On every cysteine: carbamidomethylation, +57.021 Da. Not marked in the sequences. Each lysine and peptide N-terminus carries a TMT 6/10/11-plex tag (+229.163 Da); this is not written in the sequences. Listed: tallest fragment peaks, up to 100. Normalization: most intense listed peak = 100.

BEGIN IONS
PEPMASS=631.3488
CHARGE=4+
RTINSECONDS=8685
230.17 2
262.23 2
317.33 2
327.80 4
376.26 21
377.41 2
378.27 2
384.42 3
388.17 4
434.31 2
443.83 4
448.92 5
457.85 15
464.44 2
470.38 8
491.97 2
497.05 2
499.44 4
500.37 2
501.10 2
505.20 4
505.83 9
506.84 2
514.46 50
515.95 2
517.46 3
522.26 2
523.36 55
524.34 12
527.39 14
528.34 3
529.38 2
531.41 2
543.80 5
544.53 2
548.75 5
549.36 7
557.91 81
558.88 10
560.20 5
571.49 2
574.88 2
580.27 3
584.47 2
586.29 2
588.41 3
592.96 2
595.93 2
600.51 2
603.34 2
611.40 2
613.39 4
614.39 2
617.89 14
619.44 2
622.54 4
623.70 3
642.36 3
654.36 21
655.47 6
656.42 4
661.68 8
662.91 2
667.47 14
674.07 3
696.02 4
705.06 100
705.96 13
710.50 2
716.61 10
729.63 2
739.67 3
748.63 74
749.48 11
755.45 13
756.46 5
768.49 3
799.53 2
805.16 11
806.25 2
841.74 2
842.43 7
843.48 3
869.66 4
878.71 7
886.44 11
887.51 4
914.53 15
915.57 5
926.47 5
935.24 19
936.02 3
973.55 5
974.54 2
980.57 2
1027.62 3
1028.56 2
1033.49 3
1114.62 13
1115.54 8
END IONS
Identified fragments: {"y1 +K": 376.26, "y2 +F": 523.36, "y3 +M": 654.36, "y10 2+": 705.06, "y11 2+ +S": 748.63, "y12 2+ +L": 805.16, "b3 +SPI": 527.39, "b7": 914.53, "b7 2+": 457.85, "b8 +L": 1027.62, "b8 2+": 514.46, "b9 +S": 1114.62, "b9 2+": 557.91, "b16 2+": 935.24, "b5-H2O": 667.47, "a3": 499.44, "a7": 886.44, "y1 iso1": 377.41, "y2 iso1": 524.34, "b3 iso1": 528.34, "y3 iso1": 655.47, "b7 iso1": 915.57}
Candidate peptides:
1. SPITGNDLSPPVSFNLMFK 99%
Modifications: only the fixed ones
Elemental formula: C110[13C]8H186N24[15N]2O32S
Theoretical neutral mass: 2521.3656 Da
Error: +0.2 ppm
Backbone bonds with an ion: 7 of 18
Protein: Glycine--tRNA ligase (GARS1, P41250)
Protein positions: 265-283
Organism: Homo sapiens
Observed mass: 2521.366 Da
Order not shown by the fragments: S1-I3, T4-D7, P10-L16

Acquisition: Organism(s): Homo sapiens. Sample conditions: fraction: 5. Digestion was done with trypsin. Instrument: Orbitrap Fusion Lumos, CID. Expect fragment mass errors of up to 0.5 m/z.